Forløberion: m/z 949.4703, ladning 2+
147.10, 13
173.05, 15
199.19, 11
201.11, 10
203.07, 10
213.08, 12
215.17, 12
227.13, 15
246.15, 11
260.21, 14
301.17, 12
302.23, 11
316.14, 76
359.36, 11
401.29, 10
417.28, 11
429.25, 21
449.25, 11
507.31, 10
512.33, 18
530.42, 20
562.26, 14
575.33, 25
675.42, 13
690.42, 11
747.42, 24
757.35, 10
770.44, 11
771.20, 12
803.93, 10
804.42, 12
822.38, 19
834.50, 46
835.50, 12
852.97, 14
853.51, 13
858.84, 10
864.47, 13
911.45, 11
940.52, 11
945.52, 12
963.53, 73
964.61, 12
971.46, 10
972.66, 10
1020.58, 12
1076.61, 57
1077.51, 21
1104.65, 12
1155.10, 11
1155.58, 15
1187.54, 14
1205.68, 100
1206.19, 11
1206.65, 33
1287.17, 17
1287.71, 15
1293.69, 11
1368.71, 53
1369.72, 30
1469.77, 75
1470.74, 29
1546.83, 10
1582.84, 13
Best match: SDIITYEIESGDSEVLK
Reliability: very strong, 99%
PTMs: none | Formula: C82H132N18O33 | Precursor error: +3.0 ppm | Bond coverage: 14 of 16 | Protein match: N5-carboxyaminoimidazole ribonucleotide synthase (purK, A9A5N1) | Neutral mass: 1896.926 Da | Residues whose order the peaks leave open: S1-D2, S13-E14
Fragment ions:
- 147.10: y1
- 260.21: y2
- 359.36: y3
- 575.33: y5
- 690.42: y6
- 747.42: y7
- 834.50: y8
- 963.53: y9
- 1076.61: y10
- 1205.68: y11
- 1368.71: y12
- 1469.77: y13
- 1582.84: y14
- 203.07: b2
- 316.14: b3
- 429.25: b4
- 530.42: b5
- 822.38: b7
- 945.52: y9-H2O
- 512.33: b5-H2O
- 675.42: b6-H2O
- 804.42: b7-H2O
- 401.29: a4
- 940.52: p-H2O++
- 835.50: y8 M+1
- 964.61: y9 M+1
- 1077.51: y10 M+1
- 1369.72: y12 M+1
- 1470.74: y13 M+1

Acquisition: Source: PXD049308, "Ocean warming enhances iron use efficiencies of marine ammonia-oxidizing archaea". Biological source: Nitrosopumilus maritimus SCM1. Experimental condition: strain: SCM1; material: whole cells; medium: trace metal clean medium with 1 mM ammonia. Enzyme: trypsin. Acquisition was done on Orbitrap Fusion. Fragment tolerance: 0.5 m/z.